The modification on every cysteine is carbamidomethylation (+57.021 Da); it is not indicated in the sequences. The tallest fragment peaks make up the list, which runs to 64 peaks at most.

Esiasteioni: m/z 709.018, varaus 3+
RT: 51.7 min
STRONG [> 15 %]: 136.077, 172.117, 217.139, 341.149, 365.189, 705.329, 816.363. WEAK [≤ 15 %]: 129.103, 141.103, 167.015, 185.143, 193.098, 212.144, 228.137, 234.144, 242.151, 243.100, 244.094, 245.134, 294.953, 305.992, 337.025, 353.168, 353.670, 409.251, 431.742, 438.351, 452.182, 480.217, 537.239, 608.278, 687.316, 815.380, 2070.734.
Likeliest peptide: MIASSLLNEGYLQPAGDMSK [90%]
PTMs: none
Theoretical neutral mass: 2124.0231 Da
Bond coverage: 7 of 19
Protein's organism: Homo sapiens
Stretches of unproven order: M1-I2, A3-Q13, S19-K20
Peak annotations:
mz,ion
129.10,y1-H2O
136.08,imm Y
217.14,a2
228.14,LN internal
234.14,y2
242.15,LQ internal
244.09,NE internal
245.13,b2
341.15,PAGD internal
353.17,y7 2+
365.19,y3
480.22,y4
537.24,y5
608.28,y6
687.32,y7-H2O
705.33,y7
815.38,y8-H2O
816.36,y8-NH3

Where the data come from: Organism of origin: Homo sapiens. Frag. method: HCD.